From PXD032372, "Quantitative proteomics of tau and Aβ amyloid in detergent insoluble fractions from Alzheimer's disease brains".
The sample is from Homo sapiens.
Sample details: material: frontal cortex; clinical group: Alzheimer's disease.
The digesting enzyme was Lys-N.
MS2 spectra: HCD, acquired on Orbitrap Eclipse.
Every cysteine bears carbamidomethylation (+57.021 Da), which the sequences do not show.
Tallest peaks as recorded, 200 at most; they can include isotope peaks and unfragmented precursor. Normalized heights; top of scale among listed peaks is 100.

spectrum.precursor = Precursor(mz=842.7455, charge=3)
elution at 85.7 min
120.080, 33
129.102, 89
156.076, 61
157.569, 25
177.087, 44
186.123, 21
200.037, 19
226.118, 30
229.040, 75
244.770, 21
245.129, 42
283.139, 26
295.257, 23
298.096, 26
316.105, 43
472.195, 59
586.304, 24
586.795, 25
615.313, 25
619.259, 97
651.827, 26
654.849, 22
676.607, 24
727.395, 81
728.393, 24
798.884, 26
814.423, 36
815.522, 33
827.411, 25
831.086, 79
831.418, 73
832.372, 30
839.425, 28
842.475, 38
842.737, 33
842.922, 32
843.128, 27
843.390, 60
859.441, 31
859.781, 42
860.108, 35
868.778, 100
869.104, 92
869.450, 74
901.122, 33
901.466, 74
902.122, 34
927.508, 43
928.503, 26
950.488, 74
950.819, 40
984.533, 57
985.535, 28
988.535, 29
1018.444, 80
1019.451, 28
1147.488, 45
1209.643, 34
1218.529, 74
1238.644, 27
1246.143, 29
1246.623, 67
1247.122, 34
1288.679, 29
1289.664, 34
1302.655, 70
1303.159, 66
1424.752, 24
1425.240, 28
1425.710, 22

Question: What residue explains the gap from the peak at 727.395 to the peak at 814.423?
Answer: The interval measures 87.028 and matches serine (S), residue mass 87.032.

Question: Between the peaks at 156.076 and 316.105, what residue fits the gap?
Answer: That is a gap of 160.029, so it matches cysteine (C) with carbamidomethylation (residue mass 160.031).

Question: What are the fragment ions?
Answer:
120.080: F immonium
156.076: y1
283.139: internal-GPQ
298.096: y2-H2O
316.105: y2
472.195: y4
619.259: y5
654.849: b12++
727.395: b6
728.393: b6 iso1
814.423: b7
832.372: y7
839.425: b16-NH3++
927.508: b8
928.503: b8 iso1
984.533: b9
985.535: b9 iso1
1018.444: y9
1019.451: y9 iso1
1147.488: y10
1209.643: b11
1218.529: y11

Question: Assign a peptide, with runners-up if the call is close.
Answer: KEEQVISLGPQVAEGENVFGVCH (confident)

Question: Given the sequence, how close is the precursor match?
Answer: The deviation from the calculated m/z of 842.7480 is -2.9 ppm.